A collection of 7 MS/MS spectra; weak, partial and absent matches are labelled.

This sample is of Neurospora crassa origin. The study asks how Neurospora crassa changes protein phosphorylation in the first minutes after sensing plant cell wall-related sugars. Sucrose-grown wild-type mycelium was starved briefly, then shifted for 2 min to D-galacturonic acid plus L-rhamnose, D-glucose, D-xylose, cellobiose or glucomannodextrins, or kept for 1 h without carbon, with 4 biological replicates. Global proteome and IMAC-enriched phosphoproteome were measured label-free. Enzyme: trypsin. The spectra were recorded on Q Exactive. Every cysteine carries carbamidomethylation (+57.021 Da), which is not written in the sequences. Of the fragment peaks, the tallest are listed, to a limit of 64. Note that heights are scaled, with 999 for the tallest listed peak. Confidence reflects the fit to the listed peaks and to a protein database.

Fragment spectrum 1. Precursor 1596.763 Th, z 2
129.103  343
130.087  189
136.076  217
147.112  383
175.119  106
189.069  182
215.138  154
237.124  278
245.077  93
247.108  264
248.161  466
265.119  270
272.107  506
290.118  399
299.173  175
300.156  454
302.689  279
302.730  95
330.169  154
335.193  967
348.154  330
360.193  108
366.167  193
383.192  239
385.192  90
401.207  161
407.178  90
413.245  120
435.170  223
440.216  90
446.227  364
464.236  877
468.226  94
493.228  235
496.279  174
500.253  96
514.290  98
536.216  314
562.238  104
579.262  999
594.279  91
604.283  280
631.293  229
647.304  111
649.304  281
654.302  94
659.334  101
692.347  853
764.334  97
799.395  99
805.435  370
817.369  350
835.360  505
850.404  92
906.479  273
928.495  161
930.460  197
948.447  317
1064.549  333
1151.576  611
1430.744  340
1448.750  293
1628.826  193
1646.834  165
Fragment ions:
y1+: 147.112
y2+: 248.161
y3+: 335.193
y4+: 464.236
y5+: 579.262
y6+: 692.347
y7+: 805.435
y8+: 906.479
y10+: 1064.549
y11+: 1151.576
y14+: 1448.750
b2+: 189.069
b3+: 290.118
y1-H2O+: 129.103
y1-NH3+: 130.087
y4-H2O+: 446.227
y5-NH3+: 562.238
y14-H2O+: 1430.744
y16-H2O+: 1628.826
b3-H2O+: 272.107
b4-H2O+: 435.170
b5-H2O+: 536.216
b6-H2O+: 649.304
b7-H2O+: 764.334
b8-H2O+: 835.360
b9-H2O+: 948.447
internal-TI: 215.138
internal-TY-CO: 237.124
internal-DE: 245.077
internal-TY-H2O: 247.108
internal-TY: 265.119
internal-LGQ: 299.173
internal-IDA: 300.156
internal-TID: 330.169
internal-TYT-H2O: 348.154
internal-TYT: 366.167
internal-PTPS: 383.192
internal-TIDA: 401.207
internal-YTID: 493.228
internal-PTPSI: 496.279
imm. Y: 136.076
Possible peptides:
1. GMTYTIDALLGQNS[+79.9663]PTPSISGTTLLDESTK picked at isotope +1 | likely, 75%
2. GMTYT[+79.9663]IDALLGQNSPTPSISGTTLLDESTK picked at isotope +1 | long shot, 5%
3. GMTYTIDALLGQNSPT[+79.9663]PSISGTTLLDESTK picked at isotope +1 | long shot, 5%
Same sequence; the site is what is uncertain.

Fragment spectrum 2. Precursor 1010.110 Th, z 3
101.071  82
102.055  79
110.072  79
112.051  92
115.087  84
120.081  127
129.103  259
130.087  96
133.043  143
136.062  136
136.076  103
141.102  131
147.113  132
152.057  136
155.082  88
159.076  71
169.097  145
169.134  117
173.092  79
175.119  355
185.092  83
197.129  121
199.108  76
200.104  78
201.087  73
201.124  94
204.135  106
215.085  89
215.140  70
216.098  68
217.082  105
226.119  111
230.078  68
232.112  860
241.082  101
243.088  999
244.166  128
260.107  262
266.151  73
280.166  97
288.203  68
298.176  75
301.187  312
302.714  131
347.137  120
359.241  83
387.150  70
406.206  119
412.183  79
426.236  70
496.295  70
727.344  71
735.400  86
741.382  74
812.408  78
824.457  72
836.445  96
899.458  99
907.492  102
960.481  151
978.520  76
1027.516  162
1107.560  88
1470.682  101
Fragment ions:
y1+: 175.119
b2+: 260.107
a1+: 133.043
a2+: 232.112
imm. E: 102.055
imm. F: 120.081
imm. Y: 136.076
Possible peptides:
1. CVVCGGEGISDAFYCFECTRLEKDR | long shot, 30%

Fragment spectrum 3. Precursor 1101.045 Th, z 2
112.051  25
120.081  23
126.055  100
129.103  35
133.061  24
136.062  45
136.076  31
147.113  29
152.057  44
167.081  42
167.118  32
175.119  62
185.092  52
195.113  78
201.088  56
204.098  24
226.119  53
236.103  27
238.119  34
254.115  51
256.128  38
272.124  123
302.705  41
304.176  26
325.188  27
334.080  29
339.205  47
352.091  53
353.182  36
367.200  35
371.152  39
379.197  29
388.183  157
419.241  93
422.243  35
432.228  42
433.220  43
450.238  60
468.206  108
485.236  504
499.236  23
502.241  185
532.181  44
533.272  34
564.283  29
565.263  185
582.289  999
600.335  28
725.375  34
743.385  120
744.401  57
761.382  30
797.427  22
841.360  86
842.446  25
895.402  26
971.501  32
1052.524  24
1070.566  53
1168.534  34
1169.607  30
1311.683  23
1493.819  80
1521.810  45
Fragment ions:
y1+: 133.061
y2+: 204.098
y4+: 388.183
y5+: 485.236
y6+: 582.289
b2+: 304.176
b3+: 433.220
b7+: 895.402
y5-NH3+: 468.206
y6-H2O+: 564.283
y6-NH3+: 565.263
b4-H3PO4+: 502.241
b7-H3PO4+: 797.427
b14-H3PO4+: 1521.810
internal-PS-H2O: 167.081
internal-PP-CO: 167.118
internal-PS: 185.092
internal-PP: 195.113
internal-PSA-H2O: 238.119
internal-PSA: 256.128
internal-NPL: 325.188
internal-PPSA: 353.182
internal-PPPS: 379.197
internal-NPLP: 422.243
internal-PPPSA: 450.238
imm. F: 120.081
Possible peptides:
1. RFES[+79.9663]PVVETAVNPLPPPSAN | very likely, 90%
Modified residues: phosphorylation on S4
Cleavage: one end was not made by the enzyme

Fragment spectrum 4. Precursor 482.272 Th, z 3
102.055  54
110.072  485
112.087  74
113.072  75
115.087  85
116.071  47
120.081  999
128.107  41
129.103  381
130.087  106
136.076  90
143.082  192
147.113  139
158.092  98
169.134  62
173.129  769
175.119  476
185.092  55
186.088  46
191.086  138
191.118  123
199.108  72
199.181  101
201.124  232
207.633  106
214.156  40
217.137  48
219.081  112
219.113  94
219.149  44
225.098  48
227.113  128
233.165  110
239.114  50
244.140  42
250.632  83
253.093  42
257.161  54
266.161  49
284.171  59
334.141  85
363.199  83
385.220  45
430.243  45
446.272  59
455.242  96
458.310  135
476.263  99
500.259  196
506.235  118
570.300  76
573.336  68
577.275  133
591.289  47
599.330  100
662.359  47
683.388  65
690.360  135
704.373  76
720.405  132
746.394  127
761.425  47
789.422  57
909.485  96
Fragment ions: no assignments
Possible peptides: no confident match

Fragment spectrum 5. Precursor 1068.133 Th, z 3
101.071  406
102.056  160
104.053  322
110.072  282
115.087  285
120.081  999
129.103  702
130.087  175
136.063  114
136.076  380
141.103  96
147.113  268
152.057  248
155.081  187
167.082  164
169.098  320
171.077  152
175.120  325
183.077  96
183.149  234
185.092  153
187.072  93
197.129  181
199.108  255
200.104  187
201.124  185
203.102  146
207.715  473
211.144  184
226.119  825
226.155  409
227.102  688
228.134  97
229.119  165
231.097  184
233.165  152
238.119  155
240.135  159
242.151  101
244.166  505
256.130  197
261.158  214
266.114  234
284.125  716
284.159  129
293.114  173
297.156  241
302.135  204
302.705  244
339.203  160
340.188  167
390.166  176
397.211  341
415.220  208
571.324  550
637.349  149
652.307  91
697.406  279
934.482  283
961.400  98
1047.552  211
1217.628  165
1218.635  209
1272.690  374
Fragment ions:
y1+: 147.113
y2+: 244.166
y10+: 934.482
y13+: 1272.690
y1-H2O+: 129.103
y1-NH3+: 130.087
y2-H2O+: 226.155
imm. Q: 101.071
imm. E: 102.056
imm. M: 104.053
imm. F: 120.081
Possible peptides:
1. S[+79.9663]DSDVADRN[+0.9840]QGGSTGMEAAPQLGGLFAGGMPK | long shot, 30%
2. S[+79.9663]DSDVADRNQGGSTGMEAAPQLGGLFAGGMPK picked at isotope +1 | long shot, 15%
3. S[+79.9663]DSDVADRNQ[+0.9840]GGSTGMEAAPQLGGLFAGGMPK | long shot, 5%
The 1 Da shift has two readings: isotope or deamidation.

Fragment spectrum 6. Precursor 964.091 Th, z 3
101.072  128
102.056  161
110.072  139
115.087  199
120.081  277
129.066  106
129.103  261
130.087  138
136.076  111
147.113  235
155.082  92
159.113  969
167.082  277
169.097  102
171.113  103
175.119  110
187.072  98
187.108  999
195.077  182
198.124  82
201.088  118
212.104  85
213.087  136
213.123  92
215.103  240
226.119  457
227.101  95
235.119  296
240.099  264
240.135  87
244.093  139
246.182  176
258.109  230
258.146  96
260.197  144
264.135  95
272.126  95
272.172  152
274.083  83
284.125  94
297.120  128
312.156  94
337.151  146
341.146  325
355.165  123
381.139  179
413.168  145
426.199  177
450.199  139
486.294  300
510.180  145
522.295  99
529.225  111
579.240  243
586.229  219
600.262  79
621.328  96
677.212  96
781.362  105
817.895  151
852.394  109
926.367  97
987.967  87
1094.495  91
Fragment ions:
y1+: 175.119
y8+: 781.362
y9+: 852.394
y12+: 1094.495
b3-H3PO4+: 274.083
imm. F: 120.081
Possible peptides:
1. M[+15.9949]GS[+79.9663]ITAFGATSNSPGTAFGNAASNSFGGGR picked at isotope +2 | long shot, 15%
2. M[+15.9949]GSIT[+79.9663]AFGATSNSPGTAFGNAASNSFGGGR picked at isotope +2 | long shot, 10%
3. M[+15.9949]GSITAFGATSNS[+79.9663]PGTAFGNAASNSFGGGR picked at isotope +2 | long shot, 5%
Same sequence; the site is what is uncertain.

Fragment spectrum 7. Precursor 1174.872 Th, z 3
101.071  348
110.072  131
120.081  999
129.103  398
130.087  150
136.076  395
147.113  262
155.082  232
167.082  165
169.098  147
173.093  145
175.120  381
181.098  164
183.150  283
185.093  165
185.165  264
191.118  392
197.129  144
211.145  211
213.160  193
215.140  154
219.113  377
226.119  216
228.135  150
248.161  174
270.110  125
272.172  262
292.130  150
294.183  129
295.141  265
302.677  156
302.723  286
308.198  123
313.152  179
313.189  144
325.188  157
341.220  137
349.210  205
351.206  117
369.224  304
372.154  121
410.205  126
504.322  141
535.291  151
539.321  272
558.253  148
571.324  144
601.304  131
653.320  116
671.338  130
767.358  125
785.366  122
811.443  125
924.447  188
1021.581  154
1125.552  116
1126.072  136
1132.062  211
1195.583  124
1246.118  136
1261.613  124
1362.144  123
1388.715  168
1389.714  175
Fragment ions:
y1+: 147.113
y2+: 248.161
y3+: 349.210
y4+: 535.291
y8+: 924.447
y21++: 1132.062
b2+: 219.113
y1-H2O+: 129.103
y1-NH3+: 130.087
a2+: 191.118
internal-DGP: 270.110
internal-PPL: 308.198
internal-PLTMTG: 601.304
imm. F: 120.081
Possible peptides:
1. FATDGPLTMTGS[+79.9663]PSSSSPRPPLFADNSSTWTTK picked at isotope +1 | long shot, 35%
2. FATDGPLT[+79.9663]MTGSPSSSSPRPPLFADNSSTWTTK picked at isotope +1 | long shot, 10%
3. FATDGPLTMT[+79.9663]GSPSSSSPRPPLFADNSSTWTTK picked at isotope +1 | long shot, 10%
Same sequence; the site is what is uncertain.